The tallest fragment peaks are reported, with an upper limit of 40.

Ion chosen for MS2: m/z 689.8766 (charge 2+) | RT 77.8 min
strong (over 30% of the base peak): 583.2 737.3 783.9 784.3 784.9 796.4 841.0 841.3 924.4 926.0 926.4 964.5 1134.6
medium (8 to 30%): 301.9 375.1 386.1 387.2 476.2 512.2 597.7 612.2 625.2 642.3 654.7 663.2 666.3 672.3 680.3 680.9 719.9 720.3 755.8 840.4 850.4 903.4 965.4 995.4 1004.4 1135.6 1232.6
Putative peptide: MIGLNIAAYDAVK
Probability: 0.60
Other candidates: MIGINIAAYDAVK [0.30]
I/L variants: identical fragment masses.
Neutral mass: 1377.739 Da
Labelled peaks for the first candidate:
b5-NH3	512.2
b6-NH3	625.2
b6	642.3
y6	666.3
precursor-H2O²⁺	680.9
y7-NH3	720.3
y7	737.3
b8	784.3
y8	850.4
y9	964.5
y9 M+1	965.4
y11	1134.6
y11 M+1	1135.6
b12	1232.6

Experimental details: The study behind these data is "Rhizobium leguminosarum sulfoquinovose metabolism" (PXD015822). Origin (species): Rhizobium cf. leguminosarum. Sample details: material: whole cell lysate; treatment: sulfoquinovose. Digestion of the proteins employed trypsin. Acquired on LTQ Orbitrap Elite with CID. Expect fragment mass errors of up to 0.5 m/z.